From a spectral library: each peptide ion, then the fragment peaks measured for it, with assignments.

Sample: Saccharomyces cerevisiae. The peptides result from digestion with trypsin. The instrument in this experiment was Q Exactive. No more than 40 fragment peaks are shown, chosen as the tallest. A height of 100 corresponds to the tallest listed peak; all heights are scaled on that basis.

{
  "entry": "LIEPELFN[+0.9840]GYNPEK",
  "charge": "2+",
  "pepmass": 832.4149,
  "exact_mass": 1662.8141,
  "msms": {"120.080": [12, "immonium F"], "129.102": [13, "y1-H2O"], "147.112": [10, "y1"], "158.963": 13, "199.107": [19, "int EP-CO"], "199.180": [100, "a2"], "227.102": [37, "int EP"], "227.175": [60, "b2"], "230.113": 5, "232.140": 24, "243.133": [6, "int IE"], "338.135": 26, "340.186": [23, "int IEP"], "356.216": [6, "b3"], "365.180": 10, "373.207": [44, "y3"], "423.223": 12, "436.218": 16, "451.211": 8, "478.279": 5, "487.253": [18, "y4"], "535.286": 5, "579.321": 5, "650.356": 14, "654.806": [12, "y11^2"], "663.343": 11, "681.348": 11, "707.331": [30, "y6"], "822.361": [44, "y7"], "968.484": 18, "969.425": [39, "y8"], "1069.543": 14, "1082.511": [31, "y9"], "1184.563": 17, "1185.582": 5, "1212.566": 6, "1308.606": [64, "y11"], "1312.615": 6, "1413.669": 6, "1437.644": [12, "y12"]}
}
Certainty: 99%

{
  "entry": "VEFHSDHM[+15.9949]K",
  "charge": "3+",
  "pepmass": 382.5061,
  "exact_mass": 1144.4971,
  "msms": {"84.045": [10, "immonium E-H2O"], "84.081": [35, "immonium K-NH3"], "86.097": 100, "102.055": [10, "immonium E"], "110.071": [34, "immonium H"], "120.081": [23, "immonium F"], "129.102": [30, "y1-H2O"], "130.086": [10, "y1-NH3"], "131.081": 6, "136.075": 18, "142.122": 14, "147.112": [20, "y1"], "175.119": 11, "187.144": 26, "197.127": 6, "201.123": [22, "a2"], "215.138": 13, "229.118": [9, "b2"], "231.112": 5, "249.123": 10, "257.137": 5, "285.134": 15, "294.149": [11, "y2"], "340.126": [7, "int HSD"], "344.660": 5, "353.667": [11, "y6-CH4SO^2"], "385.665": [11, "y6^2"], "396.166": 7, "482.717": 9, "487.277": 5, "514.713": [7, "y8-H2O^2"], "523.285": 6, "531.270": 9, "549.272": 16, "551.284": 15, "569.264": [12, "y5-CH4SO"], "632.311": 6, "633.259": [11, "y5"], "650.317": 19, "652.333": 10}
}
Certainty: 99%

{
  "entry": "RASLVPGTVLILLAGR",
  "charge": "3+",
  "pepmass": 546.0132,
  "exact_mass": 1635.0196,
  "msms": {"120.080": 58, "129.102": 13, "136.075": 10, "147.112": 11, "175.118": [10, "y1"], "199.180": [15, "int LI-CO"], "201.122": [17, "int SL"], "219.148": 12, "227.175": [16, "int LI"], "232.140": [19, "y2"], "238.118": 12, "244.165": 15, "300.913": 44, "303.175": [43, "y3"], "416.260": [70, "y4"], "499.331": [15, "a5"], "527.328": [86, "b5"], "529.344": [100, "y5"], "642.423": [80, "y6"], "681.400": [13, "b7"], "755.515": [60, "y7"], "764.437": [50, "b8-H2O"], "782.448": [44, "b8"], "881.515": [52, "b9"], "994.597": [33, "b10"]}
}
Certainty: 99%

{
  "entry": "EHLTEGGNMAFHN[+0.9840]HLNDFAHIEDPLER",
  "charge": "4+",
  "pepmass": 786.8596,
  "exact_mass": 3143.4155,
  "msms": {"221.102": 17, "223.155": [5, "int HL-CO"], "239.112": [2, "a2"], "249.097": [55, "b2-H2O"], "250.082": 6, "251.150": [6, "int HL"], "267.108": [55, "b2"], "362.180": [12, "b3-H2O"], "380.191": [35, "b3"], "445.219": 5, "463.228": [10, "b4-H2O"], "481.238": [3, "b4"], "504.757": [15, "y8^2"], "514.297": [100, "y4"], "574.259": 3, "592.272": [6, "b5-H2O"], "613.811": [7, "y10^2"], "629.322": [6, "y5"], "758.365": [28, "y6"], "838.367": [5, "b8"], "846.055": 4, "853.416": [21, "y14^2"], "871.448": [25, "y7"], "879.377": 5, "910.919": [8, "y15^2"], "922.414": [5, "y24^3"], "950.411": 4, "951.409": 6, "960.436": 6, "979.465": [6, "y16^2"], "1008.511": [11, "y8"], "1011.433": 4, "1060.444": [5, "b19-NH3^2"], "1079.540": [9, "y9"], "1174.515": 4, "1183.505": 3, "1192.541": 6, "1226.598": 7, "1307.560": 5, "1455.679": [4, "y12"]}
}
Certainty: 95%